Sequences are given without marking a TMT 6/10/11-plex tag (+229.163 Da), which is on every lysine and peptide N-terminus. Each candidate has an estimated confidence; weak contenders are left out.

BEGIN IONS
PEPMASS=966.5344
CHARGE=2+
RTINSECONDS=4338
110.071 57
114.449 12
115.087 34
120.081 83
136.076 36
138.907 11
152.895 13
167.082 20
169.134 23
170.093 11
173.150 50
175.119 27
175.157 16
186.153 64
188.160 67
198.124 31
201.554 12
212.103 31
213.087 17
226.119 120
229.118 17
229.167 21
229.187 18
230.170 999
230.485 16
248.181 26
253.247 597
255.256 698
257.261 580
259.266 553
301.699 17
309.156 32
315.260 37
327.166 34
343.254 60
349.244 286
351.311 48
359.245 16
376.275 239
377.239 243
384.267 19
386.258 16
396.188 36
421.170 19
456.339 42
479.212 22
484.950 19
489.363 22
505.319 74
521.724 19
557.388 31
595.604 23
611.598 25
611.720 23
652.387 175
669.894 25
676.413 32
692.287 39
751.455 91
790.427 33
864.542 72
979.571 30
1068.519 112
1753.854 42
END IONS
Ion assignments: [(376.275, "y1+ +K"), (505.319, "y2+ +E"), (652.387, "y3+ +F"), (751.455, "y4+ +V"), (864.542, "y5+ +L"), (979.571, "y6+ +D"), (377.239, "b1+ +F"), (790.427, "b5+"), (1068.519, "b7+ +YD"), (349.244, "a1+"), (309.156, "PQT-H2O internal"), (327.166, "PQT internal"), (479.212, "SYDL internal"), (692.287, "PQTSYD internal"), (120.081, "imm F"), (136.076, "imm Y"), (230.170, "intact tag")]
Candidates:
1. FPQTSYDLVFEK - 0.99
Chemical formula: C86[13C]8H140N16[15N]2O25; Precursor error: +5.0 ppm; Explained intensity: 41%; Bonds covered: 8 of 11; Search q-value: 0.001; Observed mass: 1931.054 Da

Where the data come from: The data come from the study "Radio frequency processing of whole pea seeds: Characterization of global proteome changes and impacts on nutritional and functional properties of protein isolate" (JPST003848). The sample was taken from Lathyrus oleraceus subsp. oleraceus. Sample details: material: seed protein isolate. The peptides come from proteins digested with trypsin. Measured on Q Exactive.